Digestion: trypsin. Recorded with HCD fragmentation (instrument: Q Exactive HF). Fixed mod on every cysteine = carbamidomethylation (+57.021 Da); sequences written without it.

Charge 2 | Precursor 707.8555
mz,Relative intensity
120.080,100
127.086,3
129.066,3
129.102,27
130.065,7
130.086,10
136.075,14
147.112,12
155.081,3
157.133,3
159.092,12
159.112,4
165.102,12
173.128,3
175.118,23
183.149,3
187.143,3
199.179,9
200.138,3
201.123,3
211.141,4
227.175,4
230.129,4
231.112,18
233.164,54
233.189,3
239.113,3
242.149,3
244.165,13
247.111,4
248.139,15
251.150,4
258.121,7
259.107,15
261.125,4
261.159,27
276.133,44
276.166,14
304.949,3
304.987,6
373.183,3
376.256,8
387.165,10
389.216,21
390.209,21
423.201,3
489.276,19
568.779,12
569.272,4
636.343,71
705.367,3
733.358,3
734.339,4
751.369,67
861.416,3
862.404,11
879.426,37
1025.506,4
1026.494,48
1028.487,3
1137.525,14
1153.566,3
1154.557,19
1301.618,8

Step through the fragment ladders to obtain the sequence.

Converting the precursor at m/z 707.8555 (2+) to neutral mass gives 1413.696 Da.

y series, reading in from the C-terminus, initial value water plus a proton (19.018):
y1 175.118: +156.100 = R
y2 276.166: +101.048 = T
y3 390.209: +114.043 = N
y4 489.276: +99.067 = V
y5 636.343: +147.067 = F
y6 751.369: +115.026 = a gap consistent with D
y7 879.426: +128.057 = Q
y8 1026.494: +147.068 = F
y9 1154.557: +128.063 = Q
y10 1301.618: +147.061 = F
Step from the last y ion to MH+: 113.09 = L/I

The b series is read from the N-terminus and starts from a proton (1.007):
b2 261.159: +260.152 = a gap that fits F + L/I (order open)
b3 389.216: +128.057 = Q
b 1025.506: +636.290 = a stretch that the mass alone does not identify
Remaining mass between the last b ion and MH+ - H2O: 371.19 = a stretch that the mass alone does not identify

From these steps alone: LFQFQ[115.026 Da]FVNTR. L stands for leucine or isoleucine, which have the same mass.

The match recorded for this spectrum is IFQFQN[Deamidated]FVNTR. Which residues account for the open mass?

Gap 115.026 -> N[Deamidated] (115.027)
Total: 1413.704 Da calculated, 1413.696 Da from the precursor.

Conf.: very high, 99%
Fragment annotation: 120.08 = immonium F | 175.12 = y1 | 233.16 = a2 | 248.14 = int(FQ-28) | 261.16 = b2 | 276.13 = int(FQ) | 276.17 = y2 | 373.18 = y3-17 | 389.22 = b3 | 390.21 = y3 | 423.20 = int(FQF) | 489.28 = y4 | 568.78 = y9-18^2 | 569.27 = y9-17^2 | 636.34 = y5 | 733.36 = y6-18 | 734.34 = y6-17 | 751.37 = y6 | 861.42 = y7-18 | 862.40 = y7-17 | 879.43 = y7 | 1025.51 = b8 | 1026.49 = y8 | 1137.53 = y9-17 | 1154.56 = y9 | 1301.62 = y10